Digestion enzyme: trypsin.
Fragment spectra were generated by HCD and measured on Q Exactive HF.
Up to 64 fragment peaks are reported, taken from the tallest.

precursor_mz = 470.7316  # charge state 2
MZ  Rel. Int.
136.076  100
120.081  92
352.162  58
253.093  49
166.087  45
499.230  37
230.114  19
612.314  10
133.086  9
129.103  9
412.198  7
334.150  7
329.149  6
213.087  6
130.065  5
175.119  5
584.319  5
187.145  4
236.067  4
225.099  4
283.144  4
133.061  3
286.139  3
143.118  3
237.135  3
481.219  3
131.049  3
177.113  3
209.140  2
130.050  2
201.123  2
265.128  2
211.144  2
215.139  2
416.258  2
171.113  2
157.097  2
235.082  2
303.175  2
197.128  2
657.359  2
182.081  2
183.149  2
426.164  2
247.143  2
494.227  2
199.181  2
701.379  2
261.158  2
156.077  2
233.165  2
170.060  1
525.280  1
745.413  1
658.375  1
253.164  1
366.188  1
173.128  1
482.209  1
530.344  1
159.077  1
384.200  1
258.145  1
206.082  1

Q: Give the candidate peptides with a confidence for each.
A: {"DHVFIYF": 0.95}

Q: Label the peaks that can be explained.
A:
mz,ion
166.087,y1+
329.149,y2+
253.093,b2+
352.162,b3+
499.230,b4+
612.314,b5+
235.082,b2-H2O+
334.150,b3-H2O+
481.219,b4-H2O+
225.099,a2+
584.319,a5+
209.140,int HV-CO
233.165,int FI-CO
237.135,int HV
247.143,int VF
261.158,int FI
120.081,immonium F
136.076,immonium Y

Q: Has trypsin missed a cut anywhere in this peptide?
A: No.

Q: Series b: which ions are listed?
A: b2, b3, b4 and b5.

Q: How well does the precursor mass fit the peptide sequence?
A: Since the calculated m/z is 470.7318, the error works out to -0.4 ppm.

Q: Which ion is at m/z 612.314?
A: The annotation at m/z 612.314 is b5+, which stands for the first 5 residues (DHVFI), charge 1+.